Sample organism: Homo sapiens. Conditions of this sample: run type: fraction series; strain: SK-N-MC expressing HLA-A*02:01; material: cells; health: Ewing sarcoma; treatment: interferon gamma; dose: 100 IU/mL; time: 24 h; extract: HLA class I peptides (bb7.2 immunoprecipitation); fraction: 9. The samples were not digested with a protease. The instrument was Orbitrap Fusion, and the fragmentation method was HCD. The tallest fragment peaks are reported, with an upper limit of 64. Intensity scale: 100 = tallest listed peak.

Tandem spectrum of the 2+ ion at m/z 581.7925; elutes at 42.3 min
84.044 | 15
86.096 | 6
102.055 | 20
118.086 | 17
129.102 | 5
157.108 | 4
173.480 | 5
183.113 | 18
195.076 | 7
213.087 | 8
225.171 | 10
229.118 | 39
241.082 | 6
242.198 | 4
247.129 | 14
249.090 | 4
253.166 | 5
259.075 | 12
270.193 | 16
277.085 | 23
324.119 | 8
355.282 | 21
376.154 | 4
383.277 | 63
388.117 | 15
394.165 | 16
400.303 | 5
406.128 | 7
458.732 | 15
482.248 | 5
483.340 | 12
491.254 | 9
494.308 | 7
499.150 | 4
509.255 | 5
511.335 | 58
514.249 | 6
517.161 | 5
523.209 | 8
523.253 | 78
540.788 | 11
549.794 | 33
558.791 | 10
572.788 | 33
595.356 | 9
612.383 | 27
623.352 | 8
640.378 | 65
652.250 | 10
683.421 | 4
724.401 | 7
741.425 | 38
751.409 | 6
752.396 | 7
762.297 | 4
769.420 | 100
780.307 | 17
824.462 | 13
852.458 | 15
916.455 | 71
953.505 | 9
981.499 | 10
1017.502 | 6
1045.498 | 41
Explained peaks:
* 118.086 = y1
* 247.129 = y2
* 394.165 = y3
* 523.209 = y4
* 652.250 = y5
* 780.307 = y6
* 270.193 = b2
* 383.277 = b3
* 511.335 = b4
* 640.378 = b5
* 769.420 = b6
* 916.455 = b7
* 458.732 = b7(2+)
* 1045.498 = b8
* 523.253 = b8(2+)
* 229.118 = y2-H2O
* 376.154 = y3-H2O
* 762.297 = y6-H2O
* 253.166 = b2-NH3
* 494.308 = b4-NH3
* 623.352 = b5-NH3
* 751.409 = b6-H2O
* 752.396 = b6-NH3
* 852.458 = b7-CH4SO
* 981.499 = b8-CH4SO
* 514.249 = b8-H2O(2+)
* 242.198 = a2
* 355.282 = a3
* 483.340 = a4
* 612.383 = a5
* 741.425 = a6
* 1017.502 = a8
* 549.794 = parent-CH4SO(2+)
* 572.788 = parent-H2O(2+)
* 249.090 = int. EM[Oxidation]-CO
* 259.075 = int. EM[Oxidation]-H2O
* 277.085 = int. EM[Oxidation]
* 388.117 = int. EEM[Oxidation]-H2O
* 406.128 = int. EEM[Oxidation]
* 84.044 = immonium E-H2O
* 86.096 = immonium L/I
* 102.055 = immonium E
Possible sequences: {"RLIQEEM[Oxidation]EV": "99%"}
Mods: oxidation on M7
Calculated monoisotopic mass: 1161.5700 Da
Share of listed intensity explained: 85%
Bonds covered: 7 of 8
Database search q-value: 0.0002
Species: Homo sapiens
Order taken from the database: R1-L2